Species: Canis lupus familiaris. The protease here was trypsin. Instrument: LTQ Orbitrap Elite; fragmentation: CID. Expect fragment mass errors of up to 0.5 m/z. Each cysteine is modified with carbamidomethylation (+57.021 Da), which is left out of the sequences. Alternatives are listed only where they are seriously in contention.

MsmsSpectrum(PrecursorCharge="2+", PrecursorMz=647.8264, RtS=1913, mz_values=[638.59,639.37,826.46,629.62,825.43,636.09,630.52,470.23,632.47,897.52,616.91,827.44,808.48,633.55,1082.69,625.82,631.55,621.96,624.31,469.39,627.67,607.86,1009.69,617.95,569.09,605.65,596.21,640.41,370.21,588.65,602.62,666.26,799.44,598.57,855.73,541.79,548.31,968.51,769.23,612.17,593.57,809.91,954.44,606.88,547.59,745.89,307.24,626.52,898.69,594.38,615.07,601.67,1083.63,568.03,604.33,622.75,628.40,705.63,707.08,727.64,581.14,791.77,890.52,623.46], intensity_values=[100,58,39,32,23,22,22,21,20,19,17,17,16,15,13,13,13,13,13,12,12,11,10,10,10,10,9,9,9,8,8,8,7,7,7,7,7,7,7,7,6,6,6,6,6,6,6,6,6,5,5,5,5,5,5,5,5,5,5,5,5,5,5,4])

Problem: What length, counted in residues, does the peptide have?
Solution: Residue count: 12.

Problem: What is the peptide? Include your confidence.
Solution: LVNAAGEAVYCK
Match confidence: firm

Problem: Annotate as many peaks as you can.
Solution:
| m/z | ion |
|---|---|
| 638.59 | p-18^2+ |
| 826.46 | y7 |
| 825.43 | b9 |
| 470.23 | y3 |
| 897.52 | y8 |
| 827.44 | y7 iso1 |
| 808.48 | b9-17 or y7-18 |
| 1082.69 | y10 |
| 469.39 | b5 |
| 640.41 | y5 |
| 541.79 | y10^2+ |
| 968.51 | y9 |
| 307.24 | y2 |
| 898.69 | y8 iso1 |
| 1083.63 | y10 iso1 |

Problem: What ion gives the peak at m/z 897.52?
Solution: m/z 897.52 is labelled y8, which refers to the last 8 residues (AGEAVYCK), charge 1+.